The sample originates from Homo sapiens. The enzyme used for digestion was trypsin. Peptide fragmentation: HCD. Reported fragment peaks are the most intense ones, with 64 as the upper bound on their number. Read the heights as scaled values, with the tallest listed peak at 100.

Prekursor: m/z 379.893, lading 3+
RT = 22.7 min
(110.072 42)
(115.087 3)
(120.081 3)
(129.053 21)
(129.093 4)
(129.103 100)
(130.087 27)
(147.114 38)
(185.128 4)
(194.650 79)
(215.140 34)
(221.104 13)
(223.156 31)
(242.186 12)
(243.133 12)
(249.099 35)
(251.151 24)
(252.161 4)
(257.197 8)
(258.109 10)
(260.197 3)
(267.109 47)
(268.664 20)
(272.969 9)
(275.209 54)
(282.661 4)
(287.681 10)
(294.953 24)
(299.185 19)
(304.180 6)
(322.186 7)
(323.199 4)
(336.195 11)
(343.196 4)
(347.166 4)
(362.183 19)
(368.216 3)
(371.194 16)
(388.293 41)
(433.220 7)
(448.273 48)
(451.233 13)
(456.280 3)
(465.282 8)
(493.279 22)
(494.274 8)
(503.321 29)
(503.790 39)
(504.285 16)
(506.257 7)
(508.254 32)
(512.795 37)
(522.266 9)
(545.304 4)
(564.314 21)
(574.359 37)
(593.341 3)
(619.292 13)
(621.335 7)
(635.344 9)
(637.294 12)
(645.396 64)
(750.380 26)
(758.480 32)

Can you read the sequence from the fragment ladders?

Charge 3+ and m/z 379.893 put the neutral mass of the precursor at 1136.657 Da.

y-ion ladder, read starting at the C-terminus, from H2O plus a proton (19.018):
y1 147.114: +128.096 = K
y2 275.209: +128.095 = K
y3 388.293: +113.084 = L/I
y4 503.321: +115.028 = D
y5 574.359: +71.038 = A
y6 645.396: +71.037 = A
y7 758.480: +113.084 = L/I
Step from the last y ion to MH+: 379.18 = a gap of unknown composition

b series, read from the N-terminus, starting from a proton (1.007):
b2 243.133: +242.126 = possibly E + L/I, or K + N
b4 493.279: +250.146 = possibly H + L/I
b5 564.314: +71.035 = A
b 750.380: +186.066 = possibly W, or A + D, or E + G
Gap from the last b ion to MH+ - H2O: 369.27 = a gap of unknown composition

Given the precursor mass, the b ion at 243.133 and the y ion at 758.480 break bonds that are 137.06 apart: H

From these steps alone: [gap 242.126]HLAADLKK. Each L may be isoleucine.

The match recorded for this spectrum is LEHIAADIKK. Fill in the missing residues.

242.126 Da is LE, whose residues add up to 242.127.
Its calculated mass is 1136.655 Da, and the precursor gives 1136.657.

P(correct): 0.99
Annotated peaks: y1 147.11 | y2 275.21 | y3 388.29 | y3 2+ 194.65 | y4 503.32 | y4 2+ 252.16 | y5 574.36 | y5 2+ 287.68 | y6 645.40 | y6 2+ 323.20 | y7 758.48 | y8 2+ 448.27 | y8 3+ 299.19 | y9 2+ 512.80 | b2 243.13 | b4 493.28 | b5 564.31 | b5 2+ 282.66 | b7 750.38 | y1-H2O 129.10 | y1-NH3 130.09 | y2-H2O 257.20 | y9-H2O 2+ 503.79 | y9-NH3 2+ 504.29 | b3-H2O 362.18 | a2 215.14 | a4 465.28 | IA internal 185.13 | HI-CO internal 223.16 | IK internal 242.19 | EH-H2O internal 249.10 | HI internal 251.15 | AAD internal 258.11 | EH internal 267.11 | HIA internal 322.19 | IAAD internal 371.19 | EHIA internal 451.23 | imm. H 110.07